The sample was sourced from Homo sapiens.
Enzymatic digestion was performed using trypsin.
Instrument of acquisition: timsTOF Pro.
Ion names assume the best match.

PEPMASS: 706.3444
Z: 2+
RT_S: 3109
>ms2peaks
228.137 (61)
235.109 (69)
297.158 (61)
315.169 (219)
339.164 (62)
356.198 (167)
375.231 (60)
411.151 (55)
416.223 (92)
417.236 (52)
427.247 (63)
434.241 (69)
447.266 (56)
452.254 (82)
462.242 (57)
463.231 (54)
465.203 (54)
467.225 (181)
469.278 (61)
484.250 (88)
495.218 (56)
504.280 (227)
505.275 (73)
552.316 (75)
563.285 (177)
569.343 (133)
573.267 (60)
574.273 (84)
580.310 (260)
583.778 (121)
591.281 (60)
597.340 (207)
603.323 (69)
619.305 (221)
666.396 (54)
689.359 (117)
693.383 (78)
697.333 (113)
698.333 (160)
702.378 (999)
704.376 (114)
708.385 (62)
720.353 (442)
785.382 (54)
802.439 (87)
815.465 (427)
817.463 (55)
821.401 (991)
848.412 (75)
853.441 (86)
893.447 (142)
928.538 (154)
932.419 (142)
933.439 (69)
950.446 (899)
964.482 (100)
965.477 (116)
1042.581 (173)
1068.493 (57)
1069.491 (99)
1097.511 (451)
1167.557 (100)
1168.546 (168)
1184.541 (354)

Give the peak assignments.
375.231 y3, 504.280 y4, 619.305 y5, 720.353 y6, 821.401 y7, 950.446 y8, 1097.511 y9, 1184.541 y10, 228.137 b3, 315.169 b4, 462.242 b5, 591.281 b6, 932.419 y8-18, 583.778 y10-18^2, 297.158 b4-18, 573.267 b6-18, 434.241 a5, 563.285 a6, 697.333 p-18^2, 235.109 int. SF, 465.203 int. SFET

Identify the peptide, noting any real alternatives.
GGLSFETTDESLR
Confidence: high, 99%
Competing matches: none found

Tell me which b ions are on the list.
b3, b4, b5 and b6.

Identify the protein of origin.
Heterogeneous nuclear ribonucleoprotein A1 (HNRNPA1, P09651), residues 19 to 31; the same sequence is also encoded elsewhere (other genes: 2).